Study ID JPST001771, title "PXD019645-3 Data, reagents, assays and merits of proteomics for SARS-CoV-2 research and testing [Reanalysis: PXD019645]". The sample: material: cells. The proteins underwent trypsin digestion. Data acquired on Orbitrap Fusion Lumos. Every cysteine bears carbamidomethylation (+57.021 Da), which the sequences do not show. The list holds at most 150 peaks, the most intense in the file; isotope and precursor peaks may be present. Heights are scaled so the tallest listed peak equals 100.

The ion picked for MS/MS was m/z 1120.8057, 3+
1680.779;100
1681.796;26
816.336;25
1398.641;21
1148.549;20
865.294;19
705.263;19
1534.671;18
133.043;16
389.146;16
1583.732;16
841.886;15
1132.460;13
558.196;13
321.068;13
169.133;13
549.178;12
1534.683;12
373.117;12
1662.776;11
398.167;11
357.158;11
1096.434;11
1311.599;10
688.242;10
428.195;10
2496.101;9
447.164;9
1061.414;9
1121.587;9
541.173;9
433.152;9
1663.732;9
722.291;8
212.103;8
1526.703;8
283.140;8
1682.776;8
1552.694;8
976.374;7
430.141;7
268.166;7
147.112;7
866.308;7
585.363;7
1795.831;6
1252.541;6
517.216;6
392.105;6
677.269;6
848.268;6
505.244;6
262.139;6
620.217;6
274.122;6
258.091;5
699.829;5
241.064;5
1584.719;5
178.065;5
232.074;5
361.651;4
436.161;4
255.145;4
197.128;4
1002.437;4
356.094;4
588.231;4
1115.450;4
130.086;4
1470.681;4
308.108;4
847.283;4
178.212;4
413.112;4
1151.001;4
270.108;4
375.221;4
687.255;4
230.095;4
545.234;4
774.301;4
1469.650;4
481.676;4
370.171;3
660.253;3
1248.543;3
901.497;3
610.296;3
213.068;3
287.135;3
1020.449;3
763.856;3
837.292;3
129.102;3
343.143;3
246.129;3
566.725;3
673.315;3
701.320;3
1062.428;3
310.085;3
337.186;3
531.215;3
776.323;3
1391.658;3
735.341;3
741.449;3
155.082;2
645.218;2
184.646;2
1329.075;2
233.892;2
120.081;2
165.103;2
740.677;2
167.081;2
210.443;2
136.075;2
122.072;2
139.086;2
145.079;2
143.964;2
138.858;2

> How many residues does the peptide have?
Residue count: 29.

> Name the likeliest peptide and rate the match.
CPDGQFCPVACCLDPGGASYSCCRPLLDK
Conf.: 0.99

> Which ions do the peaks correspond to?
120.081 imm(F), 129.102 y1-H2O+, 130.086 y1-NH3+, 133.043 a1+, 136.075 imm(Y), 147.112 y1+, 155.082 PG internal, 169.133 PV-CO internal, 197.128 PV internal, 212.103 PGG internal, 230.095 a2+, 232.074 AC internal, 258.091 b2+, 262.139 y2+, 268.166 PVA internal, 270.108 PDG internal, 274.122 CL internal, 283.140 PGGA internal, 308.108 FC internal, 321.068 CC internal, 357.158 CPV internal, 370.171 PGGAS internal, 373.117 b3+, 375.221 y3+, 389.146 CLD internal, 392.105 ACC internal, 398.167 PDGQ internal, 428.195 CPVA internal, 430.141 b4+, 436.161 QFC internal, 541.173 b5-NH3+, 545.234 PDGQF internal, 549.178 CCLD internal, 558.196 b5+, 585.363 y5+, 677.269 a6+, 687.255 b6-H2O+, 688.242 b6-NH3+, 699.829 y11++, 705.263 b6+, 735.341 y12++, 741.449 y6+, 763.856 y13++, 847.283 b7-H2O+, 848.268 b7-NH3+, 865.294 b7+, 901.497 y7+, 1061.414 b9+, 1132.460 b10+, 1148.549 y9+, 1248.543 y22++, 1311.599 y10+, 1398.641 y11+, 1526.703 y13+, 1583.732 y14+, 1662.776 y15-H2O+, 1663.732 y15-NH3+, 1680.779 y15+, 1681.796 y15+ M+1, 1795.831 y16+, 2496.101 y22+